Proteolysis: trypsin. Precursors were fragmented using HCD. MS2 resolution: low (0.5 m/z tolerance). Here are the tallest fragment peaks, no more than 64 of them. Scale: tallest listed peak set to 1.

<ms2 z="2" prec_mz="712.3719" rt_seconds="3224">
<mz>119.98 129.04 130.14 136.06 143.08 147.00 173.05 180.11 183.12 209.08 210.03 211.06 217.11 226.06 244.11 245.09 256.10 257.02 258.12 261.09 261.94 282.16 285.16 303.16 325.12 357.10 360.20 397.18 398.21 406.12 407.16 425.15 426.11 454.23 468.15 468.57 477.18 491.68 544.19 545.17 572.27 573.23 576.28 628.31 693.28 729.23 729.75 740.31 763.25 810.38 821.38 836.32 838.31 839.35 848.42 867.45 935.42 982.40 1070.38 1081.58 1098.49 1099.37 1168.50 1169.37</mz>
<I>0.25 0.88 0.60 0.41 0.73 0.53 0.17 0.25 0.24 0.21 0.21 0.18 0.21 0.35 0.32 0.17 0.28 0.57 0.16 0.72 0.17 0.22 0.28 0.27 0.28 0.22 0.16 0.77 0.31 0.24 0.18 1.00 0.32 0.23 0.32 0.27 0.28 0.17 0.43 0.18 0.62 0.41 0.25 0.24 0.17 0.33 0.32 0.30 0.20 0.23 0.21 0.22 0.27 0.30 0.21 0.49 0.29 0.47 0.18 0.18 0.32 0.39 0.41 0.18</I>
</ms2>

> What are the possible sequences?
[Carbamyl]-VLSVDGPHVAC[Carbamidomethyl]VK
ID confidence: 90%
Alternatives: none found

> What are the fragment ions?
147.00 is y(1); 406.12 is y(3); 477.18 is y(4); 576.28 is y(5); 357.10 is y(6)^2; 810.38 is y(7); 867.45 is y(8); 982.40 is y(9); 491.68 is y(9)^2; 1081.58 is y(10); 1168.50 is y(11); 143.08 is b(1); 256.10 is b(2); 848.42 is b(8); 129.04 is y(1)-18; 325.12 is b(3)-18; 693.28 is b(7)-18; 1169.37 is y(11) M+1

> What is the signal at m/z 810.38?
m/z 810.38 is identified as y(7), representing the last 7 residues (PHVACVK), charge 1+.

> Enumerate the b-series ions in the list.
b1, b2 and b8.